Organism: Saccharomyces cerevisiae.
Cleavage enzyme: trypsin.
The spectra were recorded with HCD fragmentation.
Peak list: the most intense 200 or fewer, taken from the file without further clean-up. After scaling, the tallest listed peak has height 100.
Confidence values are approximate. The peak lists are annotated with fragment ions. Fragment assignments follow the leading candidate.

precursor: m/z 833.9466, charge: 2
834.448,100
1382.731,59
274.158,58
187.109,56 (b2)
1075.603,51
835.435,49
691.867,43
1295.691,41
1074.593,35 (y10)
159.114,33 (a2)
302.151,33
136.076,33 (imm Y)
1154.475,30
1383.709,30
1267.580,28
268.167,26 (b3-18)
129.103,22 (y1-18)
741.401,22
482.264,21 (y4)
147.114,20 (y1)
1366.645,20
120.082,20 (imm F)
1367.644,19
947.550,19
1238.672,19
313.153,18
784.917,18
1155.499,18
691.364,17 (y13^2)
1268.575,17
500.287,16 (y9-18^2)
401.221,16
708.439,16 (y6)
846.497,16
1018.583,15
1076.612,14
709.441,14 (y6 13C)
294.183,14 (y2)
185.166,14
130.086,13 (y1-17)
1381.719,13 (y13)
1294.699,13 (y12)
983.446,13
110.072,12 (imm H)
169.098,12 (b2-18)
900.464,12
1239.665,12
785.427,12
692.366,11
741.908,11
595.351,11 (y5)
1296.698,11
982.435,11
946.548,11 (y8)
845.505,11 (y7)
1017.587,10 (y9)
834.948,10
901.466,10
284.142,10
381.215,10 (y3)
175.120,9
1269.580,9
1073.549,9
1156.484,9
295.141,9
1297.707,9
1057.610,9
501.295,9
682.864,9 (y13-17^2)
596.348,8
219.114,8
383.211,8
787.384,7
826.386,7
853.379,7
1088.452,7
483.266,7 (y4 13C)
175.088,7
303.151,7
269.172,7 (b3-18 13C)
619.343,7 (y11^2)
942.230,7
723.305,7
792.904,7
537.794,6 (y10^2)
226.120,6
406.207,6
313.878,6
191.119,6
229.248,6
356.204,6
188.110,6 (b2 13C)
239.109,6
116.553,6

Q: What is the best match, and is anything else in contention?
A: VSVSGYGATHLLTSFK (confident)

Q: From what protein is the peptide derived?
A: RNA-binding protein RMD9, mitochondrial (RMD9, P53140), residues 207 to 222.